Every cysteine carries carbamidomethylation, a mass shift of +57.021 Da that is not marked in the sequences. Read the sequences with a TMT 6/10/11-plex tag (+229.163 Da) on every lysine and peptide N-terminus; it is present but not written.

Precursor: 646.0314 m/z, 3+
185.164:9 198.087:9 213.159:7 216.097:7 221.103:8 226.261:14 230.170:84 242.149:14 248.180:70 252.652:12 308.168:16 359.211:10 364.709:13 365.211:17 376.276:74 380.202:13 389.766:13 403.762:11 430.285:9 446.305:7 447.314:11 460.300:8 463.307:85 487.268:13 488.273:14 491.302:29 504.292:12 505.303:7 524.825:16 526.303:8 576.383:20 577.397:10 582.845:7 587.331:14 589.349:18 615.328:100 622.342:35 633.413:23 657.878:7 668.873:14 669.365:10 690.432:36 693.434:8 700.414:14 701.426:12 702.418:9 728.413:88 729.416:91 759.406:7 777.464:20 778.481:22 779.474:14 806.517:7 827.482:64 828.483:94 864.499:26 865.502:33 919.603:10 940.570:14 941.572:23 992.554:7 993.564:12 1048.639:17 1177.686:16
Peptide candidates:
* TVNQLAHALHMDK | 95%
Formula: C79[13C]8H144N22[15N]2O23S
Precursor error: -2.2 ppm
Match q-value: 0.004
From protein: Mitofusin-1 (MFN1, Q8IWA4)
Protein's organism: Homo sapiens
Precursor neutral mass: 1935.072 Da
Labelled peaks: 230.17: tag ion, 376.28: y1+, 380.20: y4++, 430.29: b2+, 491.30: y2+, 589.35: b9++, 622.34: y3+, 657.88: b10++, 759.41: y4+, 993.56: b7+, 1177.69: b9+

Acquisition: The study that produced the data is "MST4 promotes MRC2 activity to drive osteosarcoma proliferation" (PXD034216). The biological material was derived from Homo sapiens. Conditions of this sample: strain: SaOS-2; material: osteosarcoma cells; tmt mix: MST4 overexpression and empty vector control, three replicates each. Proteolytic enzyme: trypsin. Peptides were fragmented with HCD and the spectra were recorded on Orbitrap Fusion.